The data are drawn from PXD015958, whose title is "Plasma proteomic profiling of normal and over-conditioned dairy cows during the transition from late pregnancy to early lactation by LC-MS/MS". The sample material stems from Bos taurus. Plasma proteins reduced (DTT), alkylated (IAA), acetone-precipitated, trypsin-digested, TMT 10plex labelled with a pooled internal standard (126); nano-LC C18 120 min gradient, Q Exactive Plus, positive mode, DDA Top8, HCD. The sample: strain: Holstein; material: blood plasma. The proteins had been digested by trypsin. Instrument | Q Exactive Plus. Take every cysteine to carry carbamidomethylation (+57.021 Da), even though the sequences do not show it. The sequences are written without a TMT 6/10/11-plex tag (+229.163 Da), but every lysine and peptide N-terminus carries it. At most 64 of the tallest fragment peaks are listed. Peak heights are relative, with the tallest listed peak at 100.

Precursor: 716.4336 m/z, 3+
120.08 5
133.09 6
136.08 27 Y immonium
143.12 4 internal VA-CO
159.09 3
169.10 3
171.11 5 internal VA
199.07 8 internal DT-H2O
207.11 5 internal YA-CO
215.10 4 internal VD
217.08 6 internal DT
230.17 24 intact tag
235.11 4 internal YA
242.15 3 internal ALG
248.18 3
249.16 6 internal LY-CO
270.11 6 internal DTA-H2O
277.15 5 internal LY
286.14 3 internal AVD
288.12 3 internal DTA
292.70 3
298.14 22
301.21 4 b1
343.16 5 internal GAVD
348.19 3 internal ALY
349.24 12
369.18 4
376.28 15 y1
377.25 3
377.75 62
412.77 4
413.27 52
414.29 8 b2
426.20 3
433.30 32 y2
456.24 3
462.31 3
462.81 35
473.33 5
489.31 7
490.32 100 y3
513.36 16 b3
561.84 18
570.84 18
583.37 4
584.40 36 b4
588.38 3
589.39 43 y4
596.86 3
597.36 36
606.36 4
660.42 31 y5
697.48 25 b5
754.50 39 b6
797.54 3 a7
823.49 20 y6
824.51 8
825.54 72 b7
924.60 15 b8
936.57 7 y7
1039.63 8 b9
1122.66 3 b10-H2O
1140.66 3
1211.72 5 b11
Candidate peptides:
1. ALVALGAVDTALYAVGGK, probability 99%
Molecular formula: C93[13C]8H169N21[15N]2O27
Monoisotopic mass: 2146.2767 Da
Matched intensity: 64%
Bond coverage: 16 of 17
Measured neutral mass: 2146.279 Da
Order taken from the database: T10-A11